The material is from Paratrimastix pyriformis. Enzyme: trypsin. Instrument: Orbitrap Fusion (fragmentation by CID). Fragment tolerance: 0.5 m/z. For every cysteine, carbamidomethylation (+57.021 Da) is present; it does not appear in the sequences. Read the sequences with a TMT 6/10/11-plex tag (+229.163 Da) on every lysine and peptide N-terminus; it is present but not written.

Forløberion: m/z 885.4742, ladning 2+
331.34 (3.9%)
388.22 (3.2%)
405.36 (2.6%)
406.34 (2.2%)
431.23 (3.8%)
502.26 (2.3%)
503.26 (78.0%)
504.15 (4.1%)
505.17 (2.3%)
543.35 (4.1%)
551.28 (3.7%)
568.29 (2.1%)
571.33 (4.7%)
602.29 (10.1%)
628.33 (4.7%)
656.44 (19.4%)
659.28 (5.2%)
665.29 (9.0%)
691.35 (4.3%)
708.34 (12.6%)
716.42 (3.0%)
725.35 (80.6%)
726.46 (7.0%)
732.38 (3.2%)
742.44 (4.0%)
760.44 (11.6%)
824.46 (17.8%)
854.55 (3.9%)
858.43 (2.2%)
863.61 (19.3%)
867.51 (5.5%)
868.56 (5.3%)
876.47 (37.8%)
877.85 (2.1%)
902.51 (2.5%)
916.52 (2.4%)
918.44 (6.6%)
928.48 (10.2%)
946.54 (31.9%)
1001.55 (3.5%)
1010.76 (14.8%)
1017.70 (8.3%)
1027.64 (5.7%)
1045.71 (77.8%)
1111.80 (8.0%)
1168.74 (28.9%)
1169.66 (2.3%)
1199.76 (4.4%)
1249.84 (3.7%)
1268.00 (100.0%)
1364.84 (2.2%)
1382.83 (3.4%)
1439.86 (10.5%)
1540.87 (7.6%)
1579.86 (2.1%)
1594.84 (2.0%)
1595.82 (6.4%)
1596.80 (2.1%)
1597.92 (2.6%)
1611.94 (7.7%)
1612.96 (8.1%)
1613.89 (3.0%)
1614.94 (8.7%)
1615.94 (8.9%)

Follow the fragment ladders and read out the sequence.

The neutral mass is 1768.934 Da for the 2+ precursor at m/z 885.4742.

y fragments, read from the C-terminus, starting with one water and one proton (19.018):
y ion 571.33: +552.31 = a gap, left open
y ion 628.33: +57.00 = G
y ion 725.35: +97.02 = P
y ion 824.46: +99.11 = V
y ion 1010.76: +186.30 = W
y ion 1111.80: +101.04 = T
y ion 1168.74: +56.94 = G
y ion 1268.00: +99.26 = V
y ion 1382.83: +114.83 = D
y ion 1439.86: +57.03 = G
Difference between MH+ and the last y ion: 330.08 = T with the terminal +229.16

b-ion ladder, read starting at the N-terminus, from a single proton (1.007):
b1 331.34: +330.33 = T with the terminal +229.16
b2 388.22: +56.88 = G
b3 503.26: +115.04 = D
b4 602.29: +99.03 = V
b5 659.28: +56.99 = G
b6 760.44: +101.16 = T
b7 946.54: +186.10 = W
b8 1045.71: +99.17 = V
b10 1199.76: +154.05 = a mass that would fit G + P
b ion 1595.82: +396.06 = a gap, left open
Gap between the last b ion and the whole peptide (MH+, less water): 156.11 = R

From these steps alone: TGDVGTWVPG[gap 396.06]R.

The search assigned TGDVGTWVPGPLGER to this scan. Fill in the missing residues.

396.06 Da is PLGE, whose residues add up to 396.201.
Whole peptide: calculated 1768.931 Da, measured 1768.934.

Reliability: firm
Labelled peaks: 331.34 -> b1, 388.22 -> b2, 503.26 -> b3, 504.15 -> b3 13C, 571.33 -> y5, 602.29 -> b4, 628.33 -> y6, 659.28 -> b5, 708.34 -> y7-NH3, 725.35 -> y7, 726.46 -> y7 13C, 732.38 -> a6, 742.44 -> b6-H2O, 760.44 -> b6, 824.46 -> y8, 876.47 -> p-H2O 2+, 928.48 -> b7-H2O, 946.54 -> b7, 1010.76 -> y9, 1017.70 -> a8, 1027.64 -> b8-H2O, 1045.71 -> b8, 1111.80 -> y10, 1168.74 -> y11, 1169.66 -> y11 13C, 1199.76 -> b10, 1249.84 -> y12-H2O, 1268.00 -> y12, 1364.84 -> y13-H2O, 1382.83 -> y13, 1439.86 -> y14, 1595.82 -> b14, 1596.80 -> b14 13C